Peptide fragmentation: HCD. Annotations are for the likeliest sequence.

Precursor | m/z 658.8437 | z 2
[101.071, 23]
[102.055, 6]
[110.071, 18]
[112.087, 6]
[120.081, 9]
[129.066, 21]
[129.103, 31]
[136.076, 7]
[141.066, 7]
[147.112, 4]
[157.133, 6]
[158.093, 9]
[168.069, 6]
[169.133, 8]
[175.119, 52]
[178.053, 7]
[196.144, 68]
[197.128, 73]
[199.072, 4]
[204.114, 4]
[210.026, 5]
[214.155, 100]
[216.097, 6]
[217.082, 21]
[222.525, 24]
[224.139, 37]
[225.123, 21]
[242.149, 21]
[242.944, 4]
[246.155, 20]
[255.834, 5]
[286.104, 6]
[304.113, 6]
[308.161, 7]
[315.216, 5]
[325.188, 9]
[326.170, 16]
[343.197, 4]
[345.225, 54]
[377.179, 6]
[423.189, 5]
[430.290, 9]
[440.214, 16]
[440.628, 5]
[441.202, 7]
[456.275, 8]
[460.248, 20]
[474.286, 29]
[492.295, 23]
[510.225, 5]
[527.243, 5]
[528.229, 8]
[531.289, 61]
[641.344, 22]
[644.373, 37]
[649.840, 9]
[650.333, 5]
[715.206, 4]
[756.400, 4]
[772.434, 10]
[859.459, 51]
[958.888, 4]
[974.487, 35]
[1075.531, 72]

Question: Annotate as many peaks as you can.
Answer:
214.155,a2+
1075.531,y10+
531.289,y5+
345.225,y3+
175.119,y1+
859.459,y8+
644.373,y6+
224.139,b2-H2O+
974.487,y9+
101.071,a1+
225.123,b2-NH3+
217.082,internal TD
242.149,b2+
460.248,y4+
246.155,y2+
326.170,b3-NH3+
440.214,b4-H2O+
772.434,y7+
649.840,precursor-H2O++
325.188,b3-H2O+
158.093,y1-NH3+
528.229,b5-NH3+
441.202,b4-NH3+
216.097,internal SQ
304.113,internal TDS
112.087,imm. R-NH3
286.104,internal TDS-H2O
650.333,precursor-NH3++
527.243,b5-H2O+
199.072,internal TD-H2O
343.197,b3+

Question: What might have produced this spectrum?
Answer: QLTDSQIADVAR (99%)

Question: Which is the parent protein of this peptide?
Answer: U5 small nuclear ribonucleoprotein 200 kDa helicase (SNRNP200, O75643), residues 1998 to 2009.

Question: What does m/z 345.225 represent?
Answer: The identity of the m/z 345.225 peak is y3+: the last 3 residues (VAR), charge 1+.

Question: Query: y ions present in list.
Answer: y1, y2, y3, y4, y5, y6, y7, y8, y9 and y10.